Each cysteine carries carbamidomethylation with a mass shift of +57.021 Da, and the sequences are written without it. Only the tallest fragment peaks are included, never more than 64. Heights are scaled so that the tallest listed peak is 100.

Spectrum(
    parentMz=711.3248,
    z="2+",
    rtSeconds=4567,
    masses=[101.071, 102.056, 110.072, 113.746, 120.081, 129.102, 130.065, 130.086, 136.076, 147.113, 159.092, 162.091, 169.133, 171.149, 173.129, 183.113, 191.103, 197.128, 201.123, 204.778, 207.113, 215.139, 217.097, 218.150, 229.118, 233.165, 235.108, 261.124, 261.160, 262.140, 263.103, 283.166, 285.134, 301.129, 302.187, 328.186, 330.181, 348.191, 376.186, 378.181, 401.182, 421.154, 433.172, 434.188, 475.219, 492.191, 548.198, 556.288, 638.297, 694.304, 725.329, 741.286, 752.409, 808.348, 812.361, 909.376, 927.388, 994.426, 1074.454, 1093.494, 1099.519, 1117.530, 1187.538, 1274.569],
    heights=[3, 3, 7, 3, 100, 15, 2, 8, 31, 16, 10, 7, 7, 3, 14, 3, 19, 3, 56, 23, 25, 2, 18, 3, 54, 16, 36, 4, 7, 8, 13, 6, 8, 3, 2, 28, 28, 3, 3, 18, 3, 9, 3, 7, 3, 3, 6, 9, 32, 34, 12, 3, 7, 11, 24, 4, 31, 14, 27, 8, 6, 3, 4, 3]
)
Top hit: FSLFDSSPYCAK - high, 99%
Chemical formula: C65H92N14O20S; Precursor mass error: +1.2 ppm; Intensity explained: 62%; Backbone bonds with an ion: 10 of 11; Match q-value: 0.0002; Order not shown by the fragments: P8-Y9
Interpreted peaks:
120.081  immonium F
201.123  y2-NH3
235.108  b2
638.297  y5
136.076  immonium Y
927.388  y8
330.181  b3-H2O
1074.454  y9
207.113  a2
812.361  y7
378.181  y3
217.097  b2-H2O
233.165  internal LF-CO
147.113  y1
129.102  y1-H2O
263.103  internal FD
725.329  y6
421.154  internal PYC
130.086  y1-NH3
261.160  internal LF
1187.538  y10
909.376  y8-H2O
261.124  internal PY
376.186  internal LFD
1274.569  y11
492.191  internal PYCA
348.191  b3
218.150  y2

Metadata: Proteolysis: trypsin. MS used: Q Exactive.